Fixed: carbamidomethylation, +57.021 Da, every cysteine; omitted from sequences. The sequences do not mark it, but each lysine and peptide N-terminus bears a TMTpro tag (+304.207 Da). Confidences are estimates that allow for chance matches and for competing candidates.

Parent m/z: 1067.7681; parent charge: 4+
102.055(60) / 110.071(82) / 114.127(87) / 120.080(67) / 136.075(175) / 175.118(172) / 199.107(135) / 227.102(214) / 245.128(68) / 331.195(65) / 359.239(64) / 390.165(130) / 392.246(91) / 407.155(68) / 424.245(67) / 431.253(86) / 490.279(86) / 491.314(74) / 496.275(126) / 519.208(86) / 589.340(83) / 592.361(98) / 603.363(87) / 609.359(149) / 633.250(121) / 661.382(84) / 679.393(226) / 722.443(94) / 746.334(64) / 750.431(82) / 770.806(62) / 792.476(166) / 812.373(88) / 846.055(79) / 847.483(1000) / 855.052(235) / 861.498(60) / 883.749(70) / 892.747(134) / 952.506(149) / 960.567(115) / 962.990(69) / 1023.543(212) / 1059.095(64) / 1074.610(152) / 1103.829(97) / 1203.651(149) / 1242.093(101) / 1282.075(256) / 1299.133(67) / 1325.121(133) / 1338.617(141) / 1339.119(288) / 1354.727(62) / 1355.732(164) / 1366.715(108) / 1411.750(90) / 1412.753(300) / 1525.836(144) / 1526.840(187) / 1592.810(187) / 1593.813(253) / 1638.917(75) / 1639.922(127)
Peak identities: E immonium 102.055, H immonium 110.071, F immonium 120.080, Y immonium 136.075, y1 175.118, int(PE-CO) 199.107, int(PE) 227.102, int(PF) 245.128, y3 359.239, int(PEY) 390.165, b1 392.246, int(YEN) 407.155, y7++ 424.245, y4 490.279, b2 491.314, int(PEYE) 519.208, b3 592.361, y5 603.363, int(PEYEN) 633.250, b4-H2O 661.382, b4 679.393, int(PEYENI) 746.334, y6 750.431, b5 792.476, y7 847.483, b18+++ 855.052, b19+++ 892.747, b6 952.506, y8 960.567, b14++ 962.990, b7 1023.543, y9 1074.610, y10 1203.651, b18++ 1282.075, b19++ 1338.617, b19++ isotope 1339.119, y11 1366.715, y13 1592.810, y13 isotope 1593.813
Proposed peptide: SVTSLCAPEYENIRHY(ph)EEIPEYENLPFIMAIR
Conf.: 0.80
Competing matches: SVTSLCAPEY(ph)ENIRHYEEIPEYENLPFIMAIR (prob. 0.20)
Protein's organism: Homo sapiens
Observed mass: 4267.043 Da

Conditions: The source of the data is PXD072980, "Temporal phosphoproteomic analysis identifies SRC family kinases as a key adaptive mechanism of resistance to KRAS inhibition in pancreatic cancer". Derived from Homo sapiens. Experimental condition: strain: Panc 04.03; material: pancreatic cancer cells. Protease for the digest: trypsin. MS2 spectra: HCD, acquired on Orbitrap Exploris 480.